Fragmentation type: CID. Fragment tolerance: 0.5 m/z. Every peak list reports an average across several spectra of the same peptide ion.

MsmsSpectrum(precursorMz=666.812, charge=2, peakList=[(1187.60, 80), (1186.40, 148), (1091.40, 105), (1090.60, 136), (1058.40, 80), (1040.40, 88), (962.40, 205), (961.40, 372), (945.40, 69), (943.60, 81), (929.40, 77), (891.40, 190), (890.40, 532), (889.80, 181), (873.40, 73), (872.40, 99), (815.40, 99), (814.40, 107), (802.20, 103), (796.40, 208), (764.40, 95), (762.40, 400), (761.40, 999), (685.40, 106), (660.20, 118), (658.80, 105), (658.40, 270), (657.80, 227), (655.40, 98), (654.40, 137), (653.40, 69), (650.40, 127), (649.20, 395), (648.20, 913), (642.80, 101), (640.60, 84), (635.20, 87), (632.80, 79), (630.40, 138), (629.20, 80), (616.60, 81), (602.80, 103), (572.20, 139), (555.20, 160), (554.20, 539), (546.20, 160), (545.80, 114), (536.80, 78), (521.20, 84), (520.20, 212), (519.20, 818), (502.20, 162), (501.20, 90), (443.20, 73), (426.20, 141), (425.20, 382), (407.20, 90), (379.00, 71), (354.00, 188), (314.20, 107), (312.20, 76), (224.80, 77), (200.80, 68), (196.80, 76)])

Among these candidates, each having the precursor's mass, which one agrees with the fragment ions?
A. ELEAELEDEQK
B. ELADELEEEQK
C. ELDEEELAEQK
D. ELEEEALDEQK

A, which is ELEAELEDEQK. The b and y ions that match come to 14 for A, 6 for B, 6 for C and 11 for D.

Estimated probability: 0.99
Peak annotations:
ion	m/z
y6	761.40
y5	648.20
y4	519.20
b5-H2O	554.20
y7	890.40
y6 13C	762.40
y5 13C	649.20
b4-H2O	425.20
y8	961.40
prec-H2O^2+	657.80
y4 13C	520.20
b7-H2O	796.40
y8 13C	962.40
y7 13C	891.40
y4-NH3	502.20
b5-H2O 13C	555.20
b10	1186.40
b4-H2O 13C	426.20
b5	572.20
y9^2+	545.80
b7	814.40
b6	685.40
y7-H2O	872.40
y4-H2O	501.20
b9-H2O	1040.40
b9	1058.40
b10 13C	1187.60
y9-H2O^2+	536.80
b8	929.40
b4	443.20